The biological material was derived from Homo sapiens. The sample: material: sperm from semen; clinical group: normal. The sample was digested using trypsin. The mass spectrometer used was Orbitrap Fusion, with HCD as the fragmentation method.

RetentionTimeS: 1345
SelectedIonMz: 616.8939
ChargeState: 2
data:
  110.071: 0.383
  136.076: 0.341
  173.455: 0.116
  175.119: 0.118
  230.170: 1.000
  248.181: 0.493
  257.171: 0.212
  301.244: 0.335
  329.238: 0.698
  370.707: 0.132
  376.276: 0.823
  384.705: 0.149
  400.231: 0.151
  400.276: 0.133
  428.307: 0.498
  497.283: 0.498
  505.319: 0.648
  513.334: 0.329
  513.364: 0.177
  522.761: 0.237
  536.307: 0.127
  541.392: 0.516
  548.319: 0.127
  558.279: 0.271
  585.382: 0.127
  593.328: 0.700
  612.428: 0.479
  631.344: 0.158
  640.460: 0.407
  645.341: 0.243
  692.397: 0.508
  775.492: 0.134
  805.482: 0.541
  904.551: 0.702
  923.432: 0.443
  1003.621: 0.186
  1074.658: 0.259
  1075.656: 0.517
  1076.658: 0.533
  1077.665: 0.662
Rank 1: (+229.16)-VVLVGC(+57.02)K(+229.16) (confidence 0.99)
Modified residues: a TMT 6/10/11-plex tag on the N-terminus, carbamidomethylation on C6 and a TMT 6/10/11-plex tag on K7
Chemical formula: C50[13C]8H103N11[15N]2O13S
Calculated mass: 1231.7728 Da
Explained intensity: 45%
From protein: Rho-related GTP-binding protein RhoN (RND2, P52198)
Organism: Homo sapiens
Annotation: 230.170: intact tag, 301.244: a1, 329.238: b1, 376.276: y1, 428.307: b2, 536.307: y2, 541.392: b3, 593.328: y3, 640.460: b4, 692.397: y4, 805.482: y5, 904.551: y6